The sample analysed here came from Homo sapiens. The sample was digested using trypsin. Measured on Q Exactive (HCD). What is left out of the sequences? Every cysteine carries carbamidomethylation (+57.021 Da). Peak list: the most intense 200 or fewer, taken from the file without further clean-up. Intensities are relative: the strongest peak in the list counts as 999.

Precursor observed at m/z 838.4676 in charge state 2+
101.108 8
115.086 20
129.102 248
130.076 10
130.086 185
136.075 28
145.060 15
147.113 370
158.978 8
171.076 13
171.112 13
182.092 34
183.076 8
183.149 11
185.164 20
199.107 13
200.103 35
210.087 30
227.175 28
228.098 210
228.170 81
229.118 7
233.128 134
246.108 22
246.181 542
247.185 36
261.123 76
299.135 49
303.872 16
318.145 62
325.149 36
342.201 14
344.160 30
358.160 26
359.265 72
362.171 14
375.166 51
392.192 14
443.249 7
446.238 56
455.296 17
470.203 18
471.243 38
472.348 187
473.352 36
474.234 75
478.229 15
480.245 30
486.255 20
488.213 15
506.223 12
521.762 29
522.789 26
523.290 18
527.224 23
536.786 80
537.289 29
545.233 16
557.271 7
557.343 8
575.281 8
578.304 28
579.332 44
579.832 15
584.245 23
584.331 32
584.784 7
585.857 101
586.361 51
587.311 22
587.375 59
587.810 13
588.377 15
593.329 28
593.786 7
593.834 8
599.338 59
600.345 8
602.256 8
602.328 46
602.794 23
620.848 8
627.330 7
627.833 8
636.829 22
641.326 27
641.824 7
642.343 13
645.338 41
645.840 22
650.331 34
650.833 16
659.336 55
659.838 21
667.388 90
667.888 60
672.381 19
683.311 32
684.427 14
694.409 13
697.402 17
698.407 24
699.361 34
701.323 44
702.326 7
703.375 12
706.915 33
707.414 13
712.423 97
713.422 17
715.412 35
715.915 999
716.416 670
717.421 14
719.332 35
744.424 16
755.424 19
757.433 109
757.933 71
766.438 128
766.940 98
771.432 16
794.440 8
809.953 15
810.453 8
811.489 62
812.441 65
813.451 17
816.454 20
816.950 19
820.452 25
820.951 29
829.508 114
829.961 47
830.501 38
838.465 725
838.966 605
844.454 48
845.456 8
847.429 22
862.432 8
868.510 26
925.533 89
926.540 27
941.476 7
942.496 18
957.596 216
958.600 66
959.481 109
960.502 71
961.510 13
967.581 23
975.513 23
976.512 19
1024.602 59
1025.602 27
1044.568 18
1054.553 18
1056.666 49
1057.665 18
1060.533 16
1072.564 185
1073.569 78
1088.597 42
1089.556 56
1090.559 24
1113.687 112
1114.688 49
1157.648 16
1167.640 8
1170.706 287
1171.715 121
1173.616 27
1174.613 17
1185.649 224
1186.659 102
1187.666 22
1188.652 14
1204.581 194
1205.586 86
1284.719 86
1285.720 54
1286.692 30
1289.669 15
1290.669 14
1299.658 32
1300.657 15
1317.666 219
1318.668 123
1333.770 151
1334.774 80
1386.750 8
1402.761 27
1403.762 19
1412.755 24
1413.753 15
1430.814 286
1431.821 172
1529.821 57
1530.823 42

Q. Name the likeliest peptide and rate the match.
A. GSTPYGGVKLEDLIVK
Confidence in the match: 99%

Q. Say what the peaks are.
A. imm K = 101.11, y1-H2O = 129.10, y1-NH3 = 130.09, imm Y = 136.08, b2 = 145.06, y1 = 147.11, internal TP-CO = 171.11, internal TP = 199.11, internal LI = 227.18, b3-H2O = 228.10, y2-H2O = 228.17, internal DL = 229.12, internal PY-CO = 233.13, b3 = 246.11, y2 = 246.18, y2 iso1 = 247.19, internal PY = 261.12, internal PYG = 318.15, b4-H2O = 325.15, internal DLI = 342.20, internal TPY-H2O = 344.16, internal LED = 358.16, y3 = 359.27, internal TPY = 362.17, internal PYGG = 375.17, internal LEDL = 471.24, y4 = 472.35, y4 iso1 = 473.35, internal PYGGV = 474.23, a5 = 478.23, internal KLED = 486.26, b5-H2O = 488.21, b5 = 506.22, b6-H2O = 545.23, y10++ = 557.34, y11++ = 585.86, y11++ iso1 = 586.36, y5 = 587.38, y5 iso1 = 588.38, b12-H2O++ = 593.79, b7-H2O = 602.26, internal PYGGVK = 602.33, b12++ = 602.79, b13-H2O++ = 650.33, b13-H2O++ iso1 = 650.83, b13++ = 659.34, b13++ iso1 = 659.84, y12++ = 667.39, y12++ iso1 = 667.89, y6-H2O = 698.41, b8-H2O = 701.32, b8-H2O iso1 = 702.33, y13-H2O++ = 706.92, y13-H2O++ iso1 = 707.41, y13++ = 715.92, y13++ iso1 = 716.42, b8 = 719.33, y14-H2O++ = 757.43, y14-H2O++ iso1 = 757.93, y14++ = 766.44, y14++ iso1 = 766.94, y15++ = 809.95, y15++ iso1 = 810.45, y7-H2O = 811.49, y7 = 829.51, p++ = 838.47, p++ iso1 = 838.97, b9 = 847.43, b10-H2O = 942.50, y8 = 957.60, y8 iso1 = 958.60, y9 = 1056.67, y9 iso1 = 1057.67, b11 = 1089.56, b11 iso1 = 1090.56, y10 = 1113.69, y10 iso1 = 1114.69, y11 = 1170.71, y11 iso1 = 1171.72, b12 = 1204.58, b12 iso1 = 1205.59, a13 = 1289.67, a13 iso1 = 1290.67, b13-H2O = 1299.66, b13-H2O iso1 = 1300.66, b13 = 1317.67, b13 iso1 = 1318.67, y12 = 1333.77, y12 iso1 = 1334.77, y13 = 1430.81, y13 iso1 = 1431.82, b15 = 1529.82, b15 iso1 = 1530.82

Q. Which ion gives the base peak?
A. Peak at m/z 715.915, assigned y13++: the last 13 residues (PYGGVKLEDLIVK), charge 2+.

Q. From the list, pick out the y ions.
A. y1, y2, y3, y4, y5, y7, y8, y9, y10, y11, y12, y13, y14 and y15.

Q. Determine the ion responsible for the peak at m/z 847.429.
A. Ion b9 is the peak at m/z 847.429: the first 9 residues (GSTPYGGVK), charge 1+.

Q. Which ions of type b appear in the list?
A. b2, b3, b5, b8, b9, b11, b12, b13 and b15.